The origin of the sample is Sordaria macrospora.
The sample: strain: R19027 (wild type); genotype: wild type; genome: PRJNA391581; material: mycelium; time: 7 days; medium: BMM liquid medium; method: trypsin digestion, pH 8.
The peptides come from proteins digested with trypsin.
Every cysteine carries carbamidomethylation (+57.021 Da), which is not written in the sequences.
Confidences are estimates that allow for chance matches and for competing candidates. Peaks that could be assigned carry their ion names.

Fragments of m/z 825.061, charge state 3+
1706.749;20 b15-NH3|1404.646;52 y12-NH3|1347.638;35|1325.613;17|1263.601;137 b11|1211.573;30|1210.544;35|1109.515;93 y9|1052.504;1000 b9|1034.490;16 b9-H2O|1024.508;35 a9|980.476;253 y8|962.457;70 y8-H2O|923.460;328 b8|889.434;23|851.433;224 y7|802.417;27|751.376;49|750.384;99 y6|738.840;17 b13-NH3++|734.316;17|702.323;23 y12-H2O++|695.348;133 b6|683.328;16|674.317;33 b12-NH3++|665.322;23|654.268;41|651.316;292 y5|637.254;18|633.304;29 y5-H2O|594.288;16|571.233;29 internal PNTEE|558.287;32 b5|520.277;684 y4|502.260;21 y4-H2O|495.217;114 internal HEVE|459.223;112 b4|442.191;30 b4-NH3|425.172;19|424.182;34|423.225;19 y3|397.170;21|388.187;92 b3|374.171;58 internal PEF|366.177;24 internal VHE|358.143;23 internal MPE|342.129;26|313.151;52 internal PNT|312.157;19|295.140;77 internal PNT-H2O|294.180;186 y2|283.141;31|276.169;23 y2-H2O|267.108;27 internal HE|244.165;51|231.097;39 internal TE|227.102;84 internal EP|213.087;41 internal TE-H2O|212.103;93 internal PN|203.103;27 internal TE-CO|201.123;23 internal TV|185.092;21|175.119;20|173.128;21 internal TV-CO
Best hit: (pyro)-QYLAVHEVEPNTEETVMPEFK
Confidence: confident
Formula: C111H165N25O37S
Calculated monoisotopic mass: 2472.1519 Da
Share of listed intensity explained: 89%
Cleavages seen: 15 of 20
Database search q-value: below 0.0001
Organism: Sordaria macrospora